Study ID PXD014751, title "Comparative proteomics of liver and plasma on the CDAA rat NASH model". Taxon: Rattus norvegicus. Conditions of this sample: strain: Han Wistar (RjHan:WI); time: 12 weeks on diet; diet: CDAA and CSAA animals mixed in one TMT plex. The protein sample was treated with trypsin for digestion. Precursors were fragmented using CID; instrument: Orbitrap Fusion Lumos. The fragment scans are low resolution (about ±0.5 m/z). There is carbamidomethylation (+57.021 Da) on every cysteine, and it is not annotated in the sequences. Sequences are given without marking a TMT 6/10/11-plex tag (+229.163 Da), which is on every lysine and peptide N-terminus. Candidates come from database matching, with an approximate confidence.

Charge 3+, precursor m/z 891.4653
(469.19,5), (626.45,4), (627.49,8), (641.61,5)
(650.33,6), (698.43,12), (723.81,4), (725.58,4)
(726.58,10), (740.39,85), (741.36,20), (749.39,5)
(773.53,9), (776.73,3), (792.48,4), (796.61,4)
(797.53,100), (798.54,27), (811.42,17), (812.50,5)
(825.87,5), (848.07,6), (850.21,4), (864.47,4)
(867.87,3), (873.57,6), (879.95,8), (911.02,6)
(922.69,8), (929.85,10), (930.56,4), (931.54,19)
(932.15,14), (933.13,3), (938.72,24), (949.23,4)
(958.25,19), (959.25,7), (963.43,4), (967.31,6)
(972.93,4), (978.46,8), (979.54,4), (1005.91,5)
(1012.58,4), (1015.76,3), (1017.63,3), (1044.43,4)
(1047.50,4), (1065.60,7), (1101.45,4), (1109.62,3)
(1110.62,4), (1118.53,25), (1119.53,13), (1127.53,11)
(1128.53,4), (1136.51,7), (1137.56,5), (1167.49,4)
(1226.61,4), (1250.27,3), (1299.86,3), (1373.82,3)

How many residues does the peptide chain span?
It has 22 residues.

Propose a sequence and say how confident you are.
EILLVPGNSFFVDNSAPSSFFR (firm, 99%)

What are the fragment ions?
y3 469.19
b4 698.43
y6 740.39
y6 13C 741.36
b12²⁺ 773.53
b5 797.53
b5 13C 798.54
y7 811.42
y7 13C 812.50
y17-NH3²⁺ or y17-H2O²⁺ 929.85
b15²⁺ 931.54
y17²⁺ 938.72
b16-H2O²⁺ 958.25
y9 1012.58
y19²⁺ 1044.43
b8 1065.60
y10 1127.53
y10 13C 1128.53
y11 1226.61
b10 1299.86

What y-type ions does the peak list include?
y3, y6, y7, y9, y10, y11, y17 and y19.

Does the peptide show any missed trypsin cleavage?
No missed sites.

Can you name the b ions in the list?
b4, b5, b8, b10, b12 and b15.

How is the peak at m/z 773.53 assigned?
m/z 773.53 is labelled b12²⁺, which refers to the first 12 residues (EILLVPGNSFFV), charge 2+.